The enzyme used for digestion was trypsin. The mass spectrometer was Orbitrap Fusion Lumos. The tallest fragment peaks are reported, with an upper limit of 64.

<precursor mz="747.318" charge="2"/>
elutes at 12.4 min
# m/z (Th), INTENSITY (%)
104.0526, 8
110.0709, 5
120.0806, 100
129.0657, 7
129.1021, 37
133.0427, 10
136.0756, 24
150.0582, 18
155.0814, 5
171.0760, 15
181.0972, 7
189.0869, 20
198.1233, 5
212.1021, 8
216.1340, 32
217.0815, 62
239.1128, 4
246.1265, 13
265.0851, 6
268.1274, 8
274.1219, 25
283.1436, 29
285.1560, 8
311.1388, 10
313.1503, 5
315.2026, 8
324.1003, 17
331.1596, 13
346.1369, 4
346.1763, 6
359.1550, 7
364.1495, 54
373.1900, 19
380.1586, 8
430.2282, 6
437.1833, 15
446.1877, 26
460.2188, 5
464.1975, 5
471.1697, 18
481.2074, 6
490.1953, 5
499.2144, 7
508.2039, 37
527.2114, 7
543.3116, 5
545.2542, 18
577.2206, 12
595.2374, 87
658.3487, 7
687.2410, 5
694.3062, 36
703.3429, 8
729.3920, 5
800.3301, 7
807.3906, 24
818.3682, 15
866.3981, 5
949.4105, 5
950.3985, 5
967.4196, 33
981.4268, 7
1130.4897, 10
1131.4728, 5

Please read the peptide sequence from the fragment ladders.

Precursor m/z 747.318, charge 2+, neutral mass 1492.621 Da.

Beginning at water plus a proton (19.018), read the y ions from the C-terminus:
y1 150.0582: +131.0404 = M
y2 265.0851: +115.0269 = D
y4 508.2039: +243.1188 = maybe D + K, or G + W, or R + S; order not shown
y5 595.2374: +87.0335 = S
y6 694.3062: +99.0688 = V
y7 807.3906: +113.0844 = L/I
y8 967.4196: +160.0290 = C(+57.02)
y9 1130.4897: +163.0701 = Y
The whole peptide (MH+) lies 363.14 above the last y ion, matching a gap, not read here

The b series goes from the N-terminus, and its starting value is a proton (1.007):
b2 217.0815: +216.0742 = maybe D + T, or E + S; order not shown
b3 364.1495: +147.0680 = F
b4 527.2114: +163.0619 = Y
b5 687.2410: +160.0296 = C(+57.02)
b6 800.3301: +113.0891 = L/I

Together the steps give [216.0742]FYC(+57.02)LVS[243.1188]DM, with each open stretch written as its mass. Leu and Ile weigh the same, so both are written L.

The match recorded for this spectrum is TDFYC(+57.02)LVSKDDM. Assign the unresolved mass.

TD accounts for the 216.0742 gap (calc. 216.075).
KD accounts for the 243.1188 gap (calc. 243.122).
Total: 1492.621 Da calculated, 1492.621 Da from the precursor.

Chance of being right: 99%
Ion assignments:
| m/z | ion |
|---|---|
| 104.0526 | imm M |
| 120.0806 | imm F |
| 133.0427 | imm C(cam) |
| 136.0756 | imm Y |
| 150.0582 | y1 |
| 189.0869 | a2 |
| 198.1233 | internal SK-H2O |
| 216.1340 | internal SK |
| 217.0815 | b2 |
| 246.1265 | internal C(+57.02)L-CO |
| 265.0851 | y2 |
| 274.1219 | internal C(+57.02)L |
| 283.1436 | internal FY-CO |
| 311.1388 | internal FY |
| 313.1503 | internal SKD-H2O |
| 315.2026 | internal VSK |
| 324.1003 | internal YC(+57.02) |
| 331.1596 | internal SKD |
| 346.1369 | b3-H2O |
| 359.1550 | internal KDD |
| 364.1495 | b3 |
| 373.1900 | internal C(+57.02)LV |
| 430.2282 | internal VSKD |
| 437.1833 | internal YC(+57.02)L |
| 446.1877 | internal SKDD |
| 460.2188 | internal C(+57.02)LVS |
| 471.1697 | internal FYC(+57.02) |
| 490.1953 | y4-H2O |
| 499.2144 | a4 |
| 508.2039 | y4 |
| 527.2114 | b4 |
| 595.2374 | y5 |
| 687.2410 | b5 |
| 694.3062 | y6 |
| 800.3301 | b6 |
| 807.3906 | y7 |
| 949.4105 | y8-H2O |
| 950.3985 | y8-NH3 |
| 967.4196 | y8 |
| 1130.4897 | y9 |